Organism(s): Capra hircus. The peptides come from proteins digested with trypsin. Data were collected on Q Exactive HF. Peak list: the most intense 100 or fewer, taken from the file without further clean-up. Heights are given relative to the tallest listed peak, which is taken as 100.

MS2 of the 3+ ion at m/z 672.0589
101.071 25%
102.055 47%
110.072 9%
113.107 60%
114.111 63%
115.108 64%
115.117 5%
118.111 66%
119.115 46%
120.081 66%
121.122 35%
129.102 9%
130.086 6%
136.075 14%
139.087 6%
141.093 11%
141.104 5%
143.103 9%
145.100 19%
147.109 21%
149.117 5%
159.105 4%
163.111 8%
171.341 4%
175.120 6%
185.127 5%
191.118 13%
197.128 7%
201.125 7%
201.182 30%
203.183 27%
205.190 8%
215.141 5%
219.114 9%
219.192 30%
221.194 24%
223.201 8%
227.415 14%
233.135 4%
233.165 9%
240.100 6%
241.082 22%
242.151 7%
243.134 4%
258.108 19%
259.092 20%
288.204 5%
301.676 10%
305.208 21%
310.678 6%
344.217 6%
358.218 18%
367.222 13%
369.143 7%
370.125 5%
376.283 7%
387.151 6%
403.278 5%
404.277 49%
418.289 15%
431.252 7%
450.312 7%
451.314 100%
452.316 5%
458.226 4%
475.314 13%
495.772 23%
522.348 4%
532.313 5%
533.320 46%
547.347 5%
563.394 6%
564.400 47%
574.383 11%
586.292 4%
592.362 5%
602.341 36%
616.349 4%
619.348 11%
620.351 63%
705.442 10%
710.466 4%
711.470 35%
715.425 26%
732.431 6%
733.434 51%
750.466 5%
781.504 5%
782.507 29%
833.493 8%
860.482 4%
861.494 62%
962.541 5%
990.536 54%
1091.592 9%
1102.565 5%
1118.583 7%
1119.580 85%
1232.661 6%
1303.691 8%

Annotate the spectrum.
imm. Q at 101.07; imm. E at 102.06; reporter at 113.11; reporter at 114.11; reporter at 115.11; reporter at 115.12; reporter at 118.11; reporter at 119.12; reporter at 121.12; internal IA at 185.13; internal SL at 201.13; internal EE-H2O at 241.08; internal LQ at 242.15; internal EI at 243.13; internal QE at 258.11; internal EE at 259.09; a1 at 376.28; internal QEE at 387.15; b1 at 404.28; y1 at 451.31; y1 iso1 at 452.32; b2 at 533.32; y2 at 564.40; a3 at 592.36; b3-H2O at 602.34; b3 at 620.35; a4 at 705.44; y3 at 711.47; b4-H2O at 715.43; y10-H2O++ at 732.43; b4 at 733.43; y4 at 782.51; b5 at 861.49; a6 at 962.54; b6 at 990.54; b7-NH3 at 1102.57; b7 at 1119.58; b8 at 1232.66; b9 at 1303.69

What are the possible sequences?
(itraq8)-VESLQEEIAFLK(itraq8)
Conf.: 0.99

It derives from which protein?
Vimentin (VIM, A0A8C2RX05), residues 349 to 360.

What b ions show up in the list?
b1, b2, b3, b4, b5, b6, b7, b8 and b9.

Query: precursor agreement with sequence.
The computed m/z is 672.0609; the error is therefore -2.9 ppm.